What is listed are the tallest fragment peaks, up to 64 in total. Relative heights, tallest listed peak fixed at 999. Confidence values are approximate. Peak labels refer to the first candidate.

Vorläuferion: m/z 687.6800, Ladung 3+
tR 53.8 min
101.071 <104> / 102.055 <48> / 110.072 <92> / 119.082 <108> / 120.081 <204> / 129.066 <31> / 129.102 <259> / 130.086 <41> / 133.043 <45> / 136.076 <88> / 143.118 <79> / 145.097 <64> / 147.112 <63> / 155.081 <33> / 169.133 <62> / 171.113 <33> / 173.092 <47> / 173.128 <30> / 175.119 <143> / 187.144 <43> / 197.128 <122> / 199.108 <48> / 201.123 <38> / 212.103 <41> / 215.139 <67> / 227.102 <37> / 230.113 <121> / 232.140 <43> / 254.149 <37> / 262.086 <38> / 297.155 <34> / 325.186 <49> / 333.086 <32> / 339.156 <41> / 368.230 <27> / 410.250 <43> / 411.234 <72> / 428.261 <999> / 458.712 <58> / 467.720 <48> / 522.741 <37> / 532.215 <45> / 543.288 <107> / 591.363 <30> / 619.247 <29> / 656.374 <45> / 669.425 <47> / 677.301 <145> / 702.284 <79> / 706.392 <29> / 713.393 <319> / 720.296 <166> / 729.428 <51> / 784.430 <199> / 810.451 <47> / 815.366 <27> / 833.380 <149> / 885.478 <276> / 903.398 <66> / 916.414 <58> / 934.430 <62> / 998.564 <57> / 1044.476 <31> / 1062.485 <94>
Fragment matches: 428.261 is y4, 713.393 is y7, 885.478 is y9, 784.430 is y8, 720.296 is b7, 833.380 is b8, 175.119 is y1, 197.128 is int. PV, 230.113 is int. TQ, 543.288 is y5, 101.071 is Imm-Q, 1062.485 is b10, 702.284 is b7-H2O, 143.118 is int. GL-CO, 411.234 is y4-NH3, 215.139 is int. TL, 145.097 is int. TA-CO, 934.430 is b9, 169.133 is int. PV-CO, 916.414 is b9-H2O, 458.712 is b9-H2O^2, 998.564 is y10, 467.720 is b9^2, 173.092 is int. TA, 532.215 is b5, 656.374 is y6, 133.043 is Imm-C(cam), 187.144 is int. TL-CO, 232.140 is y2, 410.250 is y4-H2O, 212.103 is int. TQ-H2O, 254.149 is int. PVG, 522.741 is b10-H2O^2, 171.113 is int. GL, 155.081 is int. TA-H2O, 333.086 is int. C(cam)GD, 1044.476 is b10-H2O, 129.066 is int. AG, 619.247 is b6, 815.366 is b8-H2O
Potential peptides:
1. KAC(cam)GDSTLTQITAGLDPVGR isolated at M+1 [very likely, 85%]
Molecular formula: C85H146N26O31S
Theoretical neutral mass: 2059.0368 Da
Backbone bonds with an ion: 14 of 19
Protein: Guanine nucleotide-binding protein G(I)/G(S)/G(T) subunit beta-2 (GNB2, P62879)
Protein's organism: Homo sapiens

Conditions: Sample from Homo sapiens. Conditions of this sample: material: PBMC culture supernatant; treatment: inflammatory stimulation plus dexamethasone; method: Q Exactive LC-MS/MS. The peptides come from proteins digested with trypsin. How were the ions fragmented? By HCD.